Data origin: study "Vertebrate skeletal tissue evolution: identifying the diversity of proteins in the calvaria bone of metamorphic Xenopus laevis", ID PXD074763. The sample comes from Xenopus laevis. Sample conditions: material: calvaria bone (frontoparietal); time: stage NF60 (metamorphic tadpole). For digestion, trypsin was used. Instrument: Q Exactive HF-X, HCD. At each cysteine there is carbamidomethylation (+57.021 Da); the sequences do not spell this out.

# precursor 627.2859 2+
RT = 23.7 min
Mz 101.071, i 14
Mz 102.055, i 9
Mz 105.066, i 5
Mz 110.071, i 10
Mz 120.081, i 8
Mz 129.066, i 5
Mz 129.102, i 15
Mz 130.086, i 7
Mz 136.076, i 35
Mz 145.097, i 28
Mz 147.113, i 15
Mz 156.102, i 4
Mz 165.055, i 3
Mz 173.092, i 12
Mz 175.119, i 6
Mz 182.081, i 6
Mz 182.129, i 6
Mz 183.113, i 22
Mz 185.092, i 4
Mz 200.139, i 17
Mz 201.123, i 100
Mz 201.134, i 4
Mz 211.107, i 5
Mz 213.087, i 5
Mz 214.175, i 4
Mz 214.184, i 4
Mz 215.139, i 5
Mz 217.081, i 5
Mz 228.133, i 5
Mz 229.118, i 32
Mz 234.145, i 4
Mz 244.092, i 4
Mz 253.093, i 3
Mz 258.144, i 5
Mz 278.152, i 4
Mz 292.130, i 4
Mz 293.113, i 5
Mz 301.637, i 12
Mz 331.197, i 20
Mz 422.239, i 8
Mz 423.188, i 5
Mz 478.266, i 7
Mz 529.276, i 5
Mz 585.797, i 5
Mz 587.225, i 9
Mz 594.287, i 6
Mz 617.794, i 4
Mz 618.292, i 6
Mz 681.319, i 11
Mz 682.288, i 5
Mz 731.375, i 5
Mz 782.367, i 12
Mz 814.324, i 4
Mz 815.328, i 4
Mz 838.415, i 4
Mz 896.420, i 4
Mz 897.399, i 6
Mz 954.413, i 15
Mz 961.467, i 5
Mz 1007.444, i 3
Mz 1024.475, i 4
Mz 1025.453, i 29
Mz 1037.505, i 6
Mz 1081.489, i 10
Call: DIAGDTSGDFQK (99%)
Molecular formula: C52H80N14O22 | Error: +0.1 ppm | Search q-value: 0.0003 | Neutral mass: 1252.557 Da
Peaks accounted for:
101.071  Q immonium
120.081  F immonium
129.066  AG internal
129.102  y1-H2O
130.086  y1-NH3
147.113  y1
201.123  a2
211.107  b2-H2O
217.081  DT internal
229.118  b2
244.092  AGD internal
258.144  y2-NH3
422.239  y3
594.287  y5
681.319  y6
782.367  y7
814.324  b9-H2O
815.328  b9-H2O+i
897.399  y8
954.413  y9
1007.444  y10-H2O
1025.453  y10